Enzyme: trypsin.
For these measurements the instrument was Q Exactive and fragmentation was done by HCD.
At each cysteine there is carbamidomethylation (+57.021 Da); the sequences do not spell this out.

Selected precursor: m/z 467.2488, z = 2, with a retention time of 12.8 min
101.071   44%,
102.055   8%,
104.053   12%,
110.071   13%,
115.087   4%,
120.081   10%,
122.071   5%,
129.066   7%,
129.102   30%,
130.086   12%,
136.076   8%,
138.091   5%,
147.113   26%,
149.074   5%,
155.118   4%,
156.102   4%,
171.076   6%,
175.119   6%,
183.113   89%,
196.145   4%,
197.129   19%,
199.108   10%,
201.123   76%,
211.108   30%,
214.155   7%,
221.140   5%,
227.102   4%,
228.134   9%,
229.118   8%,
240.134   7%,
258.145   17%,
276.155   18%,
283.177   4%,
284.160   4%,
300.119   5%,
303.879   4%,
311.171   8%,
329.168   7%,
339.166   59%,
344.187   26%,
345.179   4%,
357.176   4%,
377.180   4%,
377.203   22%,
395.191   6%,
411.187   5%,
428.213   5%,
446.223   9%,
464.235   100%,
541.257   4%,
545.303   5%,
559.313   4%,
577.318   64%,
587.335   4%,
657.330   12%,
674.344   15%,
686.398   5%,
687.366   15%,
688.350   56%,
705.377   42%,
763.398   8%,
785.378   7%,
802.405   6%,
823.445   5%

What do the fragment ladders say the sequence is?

A precursor at m/z 467.2488 with charge 2+ means a neutral mass of 932.483 Da.

In the y series, reading runs from the C-terminus and begins at water plus a proton (19.018):
y1 147.113: +128.095 = K
y2 276.155: +129.042 = E
y3 377.203: +101.048 = T
y4 464.235: +87.032 = S
y5 577.318: +113.083 = L/I
y6 705.377: +128.059 = Q
Interval from the last y ion to the full peptide (MH+): 228.11 = a gap that may be D + L/I, or E + V (this step gives no order)

b series, read from the N-terminus, beginning at a proton (1.007):
b2 229.118: +228.111 = a gap that may be D + L/I, or E + V, or M + P (this step gives no order)
b3 357.176: +128.058 = Q

Result: <228.111>QLSTEK, incomplete where a mass is shown. Any L could be I.

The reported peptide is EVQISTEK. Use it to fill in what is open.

EV weighs 228.111, for the gap of 228.111.
The whole peptide comes to 932.481 Da, against 932.483 measured.

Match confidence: 0.99
Peak identities: 101.07 Q immonium, 102.06 a1, 129.10 y1-H2O, 130.09 y1-NH3, 147.11 y1, 201.12 a2, 211.11 b2-H2O, 228.13 VQ internal, 229.12 b2, 258.15 y2-H2O, 276.16 y2, 339.17 b3-H2O, 344.19 y6-H2O++, 357.18 b3, 377.20 y3, 446.22 y4-H2O, 464.24 y4, 559.31 y5-H2O, 577.32 y5, 687.37 y6-H2O, 688.35 y6-NH3, 705.38 y6